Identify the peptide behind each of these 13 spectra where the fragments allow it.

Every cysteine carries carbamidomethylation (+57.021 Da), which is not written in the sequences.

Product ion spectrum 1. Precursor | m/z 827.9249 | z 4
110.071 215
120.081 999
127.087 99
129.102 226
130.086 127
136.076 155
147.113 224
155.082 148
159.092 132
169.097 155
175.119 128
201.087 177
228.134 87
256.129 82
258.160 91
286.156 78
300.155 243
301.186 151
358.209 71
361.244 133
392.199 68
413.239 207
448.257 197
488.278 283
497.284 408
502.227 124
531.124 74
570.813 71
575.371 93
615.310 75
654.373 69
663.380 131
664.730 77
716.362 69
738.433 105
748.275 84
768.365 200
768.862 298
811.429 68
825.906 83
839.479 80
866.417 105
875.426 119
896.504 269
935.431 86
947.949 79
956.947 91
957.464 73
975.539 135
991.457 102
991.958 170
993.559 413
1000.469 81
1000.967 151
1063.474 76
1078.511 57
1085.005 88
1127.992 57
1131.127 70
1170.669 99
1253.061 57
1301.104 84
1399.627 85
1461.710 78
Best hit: AEVLIHNNADGTYHITYSPAFPGTYTITIK as its M+1 isotope, about even; else AEVLIHNN[Deamidated]ADGTYHITYSPAFPGTYTITIK, less likely; else AEVLIHN[Deamidated]NADGTYHITYSPAFPGTYTITIK, less likely
Marked peaks (first sequence): 110.071 [Imm-H], 120.081 [Imm-F], 127.087 [int. PG-CO], 129.102 [y1-H2O], 130.086 [y1-NH3], 136.076 [Imm-Y], 147.113 [y1], 155.082 [int. PG], 169.097 [int. PA], 201.087 [b2], 256.129 [int. SPA], 300.155 [b3], 361.244 [y3], 413.239 [b4], 488.278 [y9-H2O++], 497.284 [y9++], 570.813 [y10++], 575.371 [y5], 663.380 [b6], 738.433 [y6], 768.365 [b14++], 768.862 [b14++ iso1], 839.479 [y7], 866.417 [b16-H2O++], 875.426 [b16++], 896.504 [y8], 947.949 [b17-H2O++], 956.947 [b17++], 975.539 [y9-H2O], 991.457 [b18-H2O++], 991.958 [b18-NH3++], 993.559 [y9], 1000.469 [b18++], 1000.967 [b18++ iso1]

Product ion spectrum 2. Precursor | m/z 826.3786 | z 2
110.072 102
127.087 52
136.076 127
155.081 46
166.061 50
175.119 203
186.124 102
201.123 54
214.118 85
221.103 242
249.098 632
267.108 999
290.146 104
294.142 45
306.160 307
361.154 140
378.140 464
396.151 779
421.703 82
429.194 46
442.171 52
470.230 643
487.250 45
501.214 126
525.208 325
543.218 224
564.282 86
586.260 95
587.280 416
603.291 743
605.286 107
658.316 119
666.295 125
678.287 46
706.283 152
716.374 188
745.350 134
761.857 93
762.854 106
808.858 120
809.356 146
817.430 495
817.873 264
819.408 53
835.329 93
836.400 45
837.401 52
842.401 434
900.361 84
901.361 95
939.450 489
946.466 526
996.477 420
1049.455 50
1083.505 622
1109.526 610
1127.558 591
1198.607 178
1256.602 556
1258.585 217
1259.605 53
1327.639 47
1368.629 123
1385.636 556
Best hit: EHQ[Deamidated]FYETLPAEMR, almost certain
Chemical formula: C73H106N18O24S
Share of listed intensity explained: 55%
Stretches of unproven order: P9-E11
Marked peaks: 110.072 [Imm-H], 136.076 [Imm-Y], 175.119 [y1], 249.098 [b2-H2O], 267.108 [b2], 306.160 [y2], 378.140 [b3-H2O], 396.151 [b3], 525.208 [b4-H2O], 543.218 [b4], 586.260 [y5-NH3], 603.291 [y5], 678.287 [a5], 706.283 [b5], 716.374 [y6], 761.857 [y12++], 817.430 [y7], 835.329 [b6], 946.466 [y8], 1049.455 [b8], 1109.526 [y9], 1256.602 [y10], 1368.629 [y11-NH3], 1385.636 [y11]

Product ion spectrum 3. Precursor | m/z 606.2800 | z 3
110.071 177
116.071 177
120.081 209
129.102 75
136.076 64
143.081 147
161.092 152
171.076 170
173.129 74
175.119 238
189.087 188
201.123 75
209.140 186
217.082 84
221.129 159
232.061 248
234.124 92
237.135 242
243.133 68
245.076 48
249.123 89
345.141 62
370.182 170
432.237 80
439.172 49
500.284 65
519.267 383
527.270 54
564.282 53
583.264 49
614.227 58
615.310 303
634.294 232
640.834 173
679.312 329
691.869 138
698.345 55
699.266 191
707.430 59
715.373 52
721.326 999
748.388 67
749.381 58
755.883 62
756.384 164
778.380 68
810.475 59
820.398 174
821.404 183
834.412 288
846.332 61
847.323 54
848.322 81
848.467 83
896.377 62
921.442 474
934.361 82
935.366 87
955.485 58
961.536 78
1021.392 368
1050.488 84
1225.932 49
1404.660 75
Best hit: GPM[Oxidation]HSQLESLSDSWAR, almost certain
Chemical formula: C76H117N23O27S
Share of listed intensity explained: 33%
Stretches of unproven order: G1-H4, S5-L7, W14-A15
Marked peaks: 110.071 [Imm-H], 175.119 [y1], 432.237 [y3], 439.172 [b4], 519.267 [y4], 583.264 [b11-H2O++], 634.294 [y5], 721.326 [y6], 834.412 [y7], 921.442 [y8], 1050.488 [y9]

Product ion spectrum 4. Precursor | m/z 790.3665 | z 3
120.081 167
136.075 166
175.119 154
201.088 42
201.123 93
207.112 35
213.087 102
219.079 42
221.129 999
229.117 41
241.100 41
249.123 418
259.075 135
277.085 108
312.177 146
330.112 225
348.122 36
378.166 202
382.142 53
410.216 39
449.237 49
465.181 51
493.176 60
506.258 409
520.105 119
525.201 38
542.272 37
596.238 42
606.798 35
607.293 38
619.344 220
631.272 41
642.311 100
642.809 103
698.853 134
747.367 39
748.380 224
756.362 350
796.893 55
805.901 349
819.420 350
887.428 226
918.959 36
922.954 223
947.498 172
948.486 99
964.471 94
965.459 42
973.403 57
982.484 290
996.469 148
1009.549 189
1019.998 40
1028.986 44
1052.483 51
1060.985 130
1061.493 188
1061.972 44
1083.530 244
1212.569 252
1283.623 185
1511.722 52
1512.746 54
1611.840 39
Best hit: TFEM[Oxidation]AYVDLAETYAEIGHHR, almost certain
Chemical formula: C105H153N27O34S
Share of listed intensity explained: 88%
Stretches of unproven order: T1-F2
Marked peaks: 120.081 [Imm-F], 136.075 [Imm-Y], 175.119 [y1], 201.088 [int. AE], 201.123 [int. DL-CO], 219.079 [int. M[Oxidation]A], 221.129 [a2], 229.117 [int. DL], 249.123 [b2], 259.075 [int. EM[Oxidation]-H2O], 277.085 [int. EM[Oxidation]], 312.177 [y2], 330.112 [int. EM[Oxidation]A-H2O], 348.122 [int. EM[Oxidation]A], 378.166 [b3], 382.142 [int. M[Oxidation]AY], 410.216 [y7++], 449.237 [y3], 506.258 [y4], 525.201 [b4], 542.272 [y9++], 596.238 [b5], 606.798 [y10++], 607.293 [y10++ iso1], 619.344 [y5], 642.311 [y11++], 642.809 [y11++ iso1], 698.853 [y12++], 747.367 [y13-H2O++], 748.380 [y6], 756.362 [y13++], 796.893 [y14-H2O++], 805.901 [y14++], 819.420 [y7], 887.428 [y15++], 922.954 [y16++], 964.471 [y8-H2O], 965.459 [y8-NH3], 973.403 [b8], 982.484 [y8], 996.469 [y17++], 1028.986 [y18-CH4SO++], 1052.483 [y18-NH3++], 1060.985 [y18++], 1061.493 [y18++ iso1], 1083.530 [y9], 1212.569 [y10], 1283.623 [y11], 1511.722 [y13]

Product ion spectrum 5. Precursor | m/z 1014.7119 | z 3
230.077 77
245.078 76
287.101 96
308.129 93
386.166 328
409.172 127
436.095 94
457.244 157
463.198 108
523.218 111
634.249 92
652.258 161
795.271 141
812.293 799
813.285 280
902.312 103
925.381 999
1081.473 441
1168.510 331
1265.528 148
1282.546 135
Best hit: VNDGVCDCCDGTDEYNSGVICEN[Deamidated]TCK, highly likely
Chemical formula: C116H180N34O52S5
Share of listed intensity explained: 87%
Stretches of unproven order: V1-G4, V5-Y15, G18-V19, N23-K26
Marked peaks: 230.077 [int. ND], 245.078 [int. DE], 287.101 [int. NDG], 386.166 [b4], 436.095 [int. CDC], 463.198 [y7++], 523.218 [y4], 634.249 [y5-H2O], 652.258 [y5], 795.271 [y6-NH3], 812.293 [y6], 902.312 [b8-H2O], 925.381 [y7], 1081.473 [y9], 1168.510 [y10], 1265.528 [y11-NH3], 1282.546 [y11]

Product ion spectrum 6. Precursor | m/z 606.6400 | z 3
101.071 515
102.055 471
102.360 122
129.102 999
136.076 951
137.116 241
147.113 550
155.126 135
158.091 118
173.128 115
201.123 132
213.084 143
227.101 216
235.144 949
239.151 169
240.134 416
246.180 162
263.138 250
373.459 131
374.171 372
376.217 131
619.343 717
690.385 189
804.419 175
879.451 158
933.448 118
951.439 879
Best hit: QKLQEEQENAPEFVK as its M+1 isotope, highly likely
Chemical formula: C79H125N21O28
Share of listed intensity explained: 51%
Stretches of unproven order: Q1-E8, P11-F13
Marked peaks: 101.071 [a1], 102.055 [Imm-E], 129.102 [y1-H2O], 147.113 [y1], 239.151 [b2-H2O], 240.134 [b2-NH3], 246.180 [y2], 374.171 [int. PEF], 376.217 [y3-NH3], 619.343 [y5], 690.385 [y6], 804.419 [y7]

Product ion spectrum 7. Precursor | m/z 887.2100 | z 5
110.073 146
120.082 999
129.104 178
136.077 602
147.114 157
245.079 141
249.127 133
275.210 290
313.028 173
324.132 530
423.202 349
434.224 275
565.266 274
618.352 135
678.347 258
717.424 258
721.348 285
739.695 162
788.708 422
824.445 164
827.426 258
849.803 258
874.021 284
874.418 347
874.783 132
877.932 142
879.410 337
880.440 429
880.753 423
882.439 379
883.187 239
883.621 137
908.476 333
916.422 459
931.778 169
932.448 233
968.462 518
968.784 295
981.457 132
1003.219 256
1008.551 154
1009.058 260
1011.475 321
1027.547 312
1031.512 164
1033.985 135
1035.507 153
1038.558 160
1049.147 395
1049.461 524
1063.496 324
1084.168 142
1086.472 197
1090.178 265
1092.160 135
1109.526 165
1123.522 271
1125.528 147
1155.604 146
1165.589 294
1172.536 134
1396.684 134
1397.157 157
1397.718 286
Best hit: ADHVSTYAAFVQTHRPTGEFM[Oxidation]FEFDEDEMFYVDLDKK, about even; else ADHVSTYAAFVQTHRPTGEFMFEFDEDEM[Oxidation]FYVDLDKK, less likely
The site of the modification is ambiguous.
Marked peaks (first sequence): 110.073 [Imm-H], 120.082 [Imm-F], 129.104 [y1-H2O], 136.077 [Imm-Y], 147.114 [y1], 275.210 [y2], 324.132 [b3], 423.202 [b4], 618.352 [y5], 717.424 [y6], 882.439 [b16-H2O++], 883.621 [precursor-H2O^5], 916.422 [b9], 968.784 [y23+++], 1027.547 [y8], 1049.147 [b27+++], 1063.496 [b10], 1092.160 [b28+++]

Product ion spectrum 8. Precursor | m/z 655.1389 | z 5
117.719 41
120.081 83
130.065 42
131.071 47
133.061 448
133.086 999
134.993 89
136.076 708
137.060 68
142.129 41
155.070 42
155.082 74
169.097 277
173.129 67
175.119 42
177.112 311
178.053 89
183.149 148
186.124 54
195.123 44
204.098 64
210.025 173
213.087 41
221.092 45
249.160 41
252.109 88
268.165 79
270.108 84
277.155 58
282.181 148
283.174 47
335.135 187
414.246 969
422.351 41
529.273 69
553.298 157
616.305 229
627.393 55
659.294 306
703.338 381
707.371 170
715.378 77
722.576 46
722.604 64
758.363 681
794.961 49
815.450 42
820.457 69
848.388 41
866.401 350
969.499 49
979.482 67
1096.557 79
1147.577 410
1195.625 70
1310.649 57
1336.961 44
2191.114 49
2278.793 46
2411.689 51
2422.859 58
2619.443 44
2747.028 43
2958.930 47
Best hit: NHPFYVPLGAVDPGLLGYNVPALYSSDPAAR as its M+1 isotope, more likely than not; else NHPFYVPLGAVDPGLLGYN[Deamidated]VPALYSSDPAAR, less likely
The extra dalton could be deamidation or an isotope peak.
Marked peaks (first sequence): 120.081 [Imm-F], 136.076 [Imm-Y], 155.082 [int. PG], 169.097 [int. PA], 175.119 [y1], 213.087 [int. DP], 221.092 [int. GY], 249.160 [int. LY-CO], 252.109 [b2], 268.165 [int. PLG], 270.108 [int. DPG], 277.155 [int. LY], 282.181 [int. PAL], 335.135 [int. GYN], 414.246 [y4], 529.273 [y5], 553.298 [int. PLGAVD], 616.305 [y6], 659.294 [b5], 703.338 [y7], 758.363 [b6], 848.388 [y8-H2O], 866.401 [y8], 979.482 [y9], 1096.557 [b10], 1147.577 [y11], 1195.625 [b11], 1310.649 [b12]

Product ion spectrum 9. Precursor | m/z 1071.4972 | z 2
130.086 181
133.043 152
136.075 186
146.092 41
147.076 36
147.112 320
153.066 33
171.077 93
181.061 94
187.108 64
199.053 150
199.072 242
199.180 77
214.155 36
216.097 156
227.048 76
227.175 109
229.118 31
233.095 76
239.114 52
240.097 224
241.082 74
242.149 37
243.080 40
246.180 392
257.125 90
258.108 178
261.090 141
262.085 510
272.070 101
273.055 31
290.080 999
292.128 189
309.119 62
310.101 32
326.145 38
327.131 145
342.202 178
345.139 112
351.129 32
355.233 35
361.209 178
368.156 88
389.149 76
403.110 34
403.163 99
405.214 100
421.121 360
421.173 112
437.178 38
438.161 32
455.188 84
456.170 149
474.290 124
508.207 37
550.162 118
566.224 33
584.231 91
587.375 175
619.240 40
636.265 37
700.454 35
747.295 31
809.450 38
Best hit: CEMEQQSQEYQILLDVK as its M+1 isotope, highly likely
Chemical formula: C90H145N23O33S2
Share of listed intensity explained: 77%
Stretches of unproven order: C1-E2, Q5-Q11
Marked peaks: 130.086 [y1-NH3], 133.043 [a1], 136.075 [Imm-Y], 147.112 [y1], 199.180 [int. IL-CO], 214.155 [int. QI-CO], 216.097 [int. QS], 227.175 [int. IL], 229.118 [int. LD], 233.095 [int. EM-CO], 240.097 [int. EQ-H2O], 242.149 [int. QI], 243.080 [int. EM-H2O], 246.180 [y2], 257.125 [int. QQ], 258.108 [int. EQ], 261.090 [int. EM], 262.085 [a2], 272.070 [b2-H2O], 290.080 [b2], 292.128 [int. YQ], 327.131 [int. SQE-H2O], 342.202 [int. LLD], 345.139 [int. SQE], 355.233 [int. QIL], 361.209 [y3], 389.149 [int. MEQ], 403.110 [b3-H2O], 403.163 [int. QEY-H2O], 405.214 [int. YQI], 421.121 [b3], 421.173 [int. QEY], 474.290 [y4], 550.162 [b4], 587.375 [y5], 700.454 [y6]

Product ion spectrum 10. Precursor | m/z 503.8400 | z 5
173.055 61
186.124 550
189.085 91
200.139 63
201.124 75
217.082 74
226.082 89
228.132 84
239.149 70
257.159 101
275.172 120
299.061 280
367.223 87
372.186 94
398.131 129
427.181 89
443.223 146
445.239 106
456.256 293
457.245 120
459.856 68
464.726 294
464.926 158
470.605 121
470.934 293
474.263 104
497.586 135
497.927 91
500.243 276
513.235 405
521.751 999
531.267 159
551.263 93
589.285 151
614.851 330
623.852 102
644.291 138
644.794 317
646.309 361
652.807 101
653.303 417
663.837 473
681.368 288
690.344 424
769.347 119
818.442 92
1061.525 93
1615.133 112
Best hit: GKADAGKEGNNPAEN[Deamidated]GDAKTDQAQK, highly likely
Chemical formula: C100H163N33O43
Share of listed intensity explained: 61%
Stretches of unproven order: G1-K2, K7-N10, P12-A13, E14-N15, G16-D17, Q22-A23, Q24-K25
Marked peaks: 173.055 [int. N[Deamidated]G], 186.124 [b2], 189.085 [int. TD-CO], 200.139 [int. KA], 217.082 [int. TD], 239.149 [b3-H2O], 257.159 [b3], 275.172 [y2], 372.186 [b4], 443.223 [b5], 445.239 [y8++], 456.256 [y4-H2O], 457.245 [y4-NH3], 464.726 [b10++], 474.263 [y4], 500.243 [b6], 513.235 [b11-NH3++], 521.751 [b11++], 531.267 [y10++], 589.285 [y5], 644.291 [y12-H2O++], 644.794 [y12-NH3++], 653.303 [y12++], 690.344 [y6], 818.442 [y7], 1061.525 [y10]

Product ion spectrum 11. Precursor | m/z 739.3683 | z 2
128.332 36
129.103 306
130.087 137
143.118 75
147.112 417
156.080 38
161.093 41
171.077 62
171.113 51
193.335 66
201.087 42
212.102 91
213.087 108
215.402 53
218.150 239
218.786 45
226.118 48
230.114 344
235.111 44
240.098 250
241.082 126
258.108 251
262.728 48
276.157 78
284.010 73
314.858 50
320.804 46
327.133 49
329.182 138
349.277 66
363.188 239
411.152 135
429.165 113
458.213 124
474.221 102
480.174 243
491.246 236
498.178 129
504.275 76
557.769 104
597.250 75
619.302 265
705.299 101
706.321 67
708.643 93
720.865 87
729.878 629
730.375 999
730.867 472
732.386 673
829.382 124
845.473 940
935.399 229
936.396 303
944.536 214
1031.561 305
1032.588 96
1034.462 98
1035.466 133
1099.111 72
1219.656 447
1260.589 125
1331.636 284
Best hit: QESTSVLLQQSEK as its M+1 isotope, highly likely
Chemical formula: C61H105N17O25
Share of listed intensity explained: 61%
Stretches of unproven order: Q1-E2, S3-T4
Marked peaks: 129.103 [y1-H2O], 130.087 [y1-NH3], 147.112 [y1], 230.114 [a2], 240.098 [b2-H2O], 241.082 [b2-NH3], 258.108 [b2], 276.157 [y2], 327.133 [b3-H2O], 363.188 [y3], 429.165 [b4-NH3], 474.221 [y4-NH3], 491.246 [y4], 619.302 [y5], 729.878 [precursor-H2O++], 730.375 [precursor-NH3++], 732.386 [y6], 845.473 [y7], 944.536 [y8], 1031.561 [y9], 1219.656 [y11]

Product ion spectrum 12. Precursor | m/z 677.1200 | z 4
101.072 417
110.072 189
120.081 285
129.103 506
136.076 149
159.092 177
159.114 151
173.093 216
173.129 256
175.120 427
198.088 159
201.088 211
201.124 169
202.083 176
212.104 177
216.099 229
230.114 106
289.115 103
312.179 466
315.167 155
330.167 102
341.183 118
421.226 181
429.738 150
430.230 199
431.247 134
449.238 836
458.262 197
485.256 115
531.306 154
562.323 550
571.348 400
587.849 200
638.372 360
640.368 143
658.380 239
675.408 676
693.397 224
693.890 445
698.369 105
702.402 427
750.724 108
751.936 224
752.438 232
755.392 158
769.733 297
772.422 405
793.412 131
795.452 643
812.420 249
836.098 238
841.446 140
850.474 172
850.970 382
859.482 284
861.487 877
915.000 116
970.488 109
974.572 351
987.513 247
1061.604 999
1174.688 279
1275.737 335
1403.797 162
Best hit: KLSELSNSQQSVQTLSLWLIHHR as its M+1 isotope, more likely than not; else KLSELSNSQ[Deamidated]QSVQTLSLWLIHHR, less likely
The extra dalton could be deamidation or an isotope peak.
Marked peaks (first sequence): 101.072 [Imm-Q], 110.072 [Imm-H], 159.092 [Imm-W], 173.129 [int. LS-CO], 175.120 [y1], 198.088 [int. SQ-H2O], 201.124 [int. LS], 202.083 [int. SN], 212.104 [int. QT-H2O], 216.099 [int. SQ], 230.114 [int. QT], 289.115 [int. SNS], 312.179 [y2], 315.167 [int. LSN], 330.167 [int. LSE], 421.226 [b8-H2O++], 430.230 [b8++], 431.247 [y6++], 449.238 [y3], 458.262 [b4], 485.256 [b9-H2O++], 531.306 [y8++], 562.323 [y4], 571.348 [b5], 587.849 [y9++], 638.372 [y10++], 640.368 [b6-H2O], 658.380 [b6], 675.408 [y5], 693.397 [y11-H2O++], 693.890 [y11-NH3++], 702.402 [y11++], 751.936 [y12++], 752.438 [y12++ iso1], 755.392 [b7-NH3], 772.422 [b7], 795.452 [y13++], 841.446 [b8-H2O], 850.474 [y14-H2O++], 850.970 [y14-NH3++], 859.482 [y14++], 861.487 [y6], 915.000 [y15-NH3++], 970.488 [b9-NH3], 974.572 [y7], 987.513 [b9], 1061.604 [y8], 1174.688 [y9], 1275.737 [y10], 1403.797 [y11]

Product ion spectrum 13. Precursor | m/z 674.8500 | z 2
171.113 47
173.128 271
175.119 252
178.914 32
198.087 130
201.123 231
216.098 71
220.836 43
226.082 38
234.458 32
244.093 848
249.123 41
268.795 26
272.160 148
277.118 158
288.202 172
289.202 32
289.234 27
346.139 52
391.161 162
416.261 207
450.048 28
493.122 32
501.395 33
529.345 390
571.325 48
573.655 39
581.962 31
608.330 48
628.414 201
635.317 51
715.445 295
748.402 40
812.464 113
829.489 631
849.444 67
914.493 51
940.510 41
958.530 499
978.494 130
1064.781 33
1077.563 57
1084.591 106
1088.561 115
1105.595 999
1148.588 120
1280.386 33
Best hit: DQFENSVLQLR, almost certain
Chemical formula: C58H93N17O20
Share of listed intensity explained: 71%
Stretches of unproven order: D1-Q2
Marked peaks: 175.119 [y1], 216.098 [a2], 226.082 [b2-H2O], 244.093 [b2], 249.123 [int. FE-CO], 277.118 [int. FE], 288.202 [y2], 391.161 [b3], 416.261 [y3], 529.345 [y4], 608.330 [y10-H2O++], 628.414 [y5], 715.445 [y6], 812.464 [y7-NH3], 829.489 [y7], 958.530 [y8], 1105.595 [y9]

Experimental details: In terms of species, the sample is from Homo sapiens. Proteins were proteolysed with trypsin. MS2 fragmentation method: HCD.